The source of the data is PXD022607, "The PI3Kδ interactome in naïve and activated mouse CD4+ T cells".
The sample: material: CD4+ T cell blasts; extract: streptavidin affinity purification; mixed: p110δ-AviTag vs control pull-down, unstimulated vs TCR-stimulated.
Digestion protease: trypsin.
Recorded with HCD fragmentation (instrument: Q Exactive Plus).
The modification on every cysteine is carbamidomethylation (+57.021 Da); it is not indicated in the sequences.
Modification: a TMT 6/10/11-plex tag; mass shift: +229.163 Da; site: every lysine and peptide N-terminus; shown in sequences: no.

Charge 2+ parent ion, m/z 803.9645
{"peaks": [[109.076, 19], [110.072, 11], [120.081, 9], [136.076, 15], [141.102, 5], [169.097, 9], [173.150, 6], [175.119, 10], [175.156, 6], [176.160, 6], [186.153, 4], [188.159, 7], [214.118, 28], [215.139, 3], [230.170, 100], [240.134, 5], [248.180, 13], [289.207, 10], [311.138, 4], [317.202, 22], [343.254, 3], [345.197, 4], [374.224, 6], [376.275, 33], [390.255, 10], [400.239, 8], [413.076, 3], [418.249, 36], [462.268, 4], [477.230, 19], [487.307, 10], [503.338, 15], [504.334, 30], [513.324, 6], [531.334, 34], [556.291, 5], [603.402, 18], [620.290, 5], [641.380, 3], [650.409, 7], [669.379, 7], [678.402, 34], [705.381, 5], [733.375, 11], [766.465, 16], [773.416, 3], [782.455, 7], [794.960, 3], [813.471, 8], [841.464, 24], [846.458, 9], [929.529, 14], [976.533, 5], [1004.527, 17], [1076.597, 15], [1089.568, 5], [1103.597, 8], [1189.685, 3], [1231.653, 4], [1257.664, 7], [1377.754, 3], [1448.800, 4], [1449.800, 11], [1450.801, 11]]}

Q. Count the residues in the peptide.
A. Number of residues: 9.

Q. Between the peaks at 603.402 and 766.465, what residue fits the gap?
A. Taking the difference yields 163.063, in agreement with tyrosine (Y), residue mass 163.063.

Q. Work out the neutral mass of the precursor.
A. Applying (m/z − 1.00728) × 2 yields 1605.914 Da.

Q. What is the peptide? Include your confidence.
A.
  STIFYYVQK (very strong)

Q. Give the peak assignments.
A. 120.08 = F immonium; 136.08 = Y immonium; 215.14 = int TI; 230.17 = intact tag; 289.21 = a1+; 311.14 = int FY; 317.20 = b1+; 376.28 = y1+; 390.26 = a2+; 400.24 = b2-H2O+; 418.25 = b2+; 487.31 = y2-NH3+; 503.34 = a3+; 504.33 = y2+; 513.32 = b3-H2O+; 531.33 = b3+; 603.40 = y3+; 650.41 = a4+; 678.40 = b4+; 766.47 = y4+; 794.96 = precursor-H2O++; 813.47 = a5+; 841.46 = b5+; 929.53 = y5+; 976.53 = a6+; 1004.53 = b6+; 1076.60 = y6+; 1103.60 = b7+; 1189.69 = y7+; 1231.65 = b8+

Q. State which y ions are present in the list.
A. y1, y2, y3, y4, y5, y6 and y7.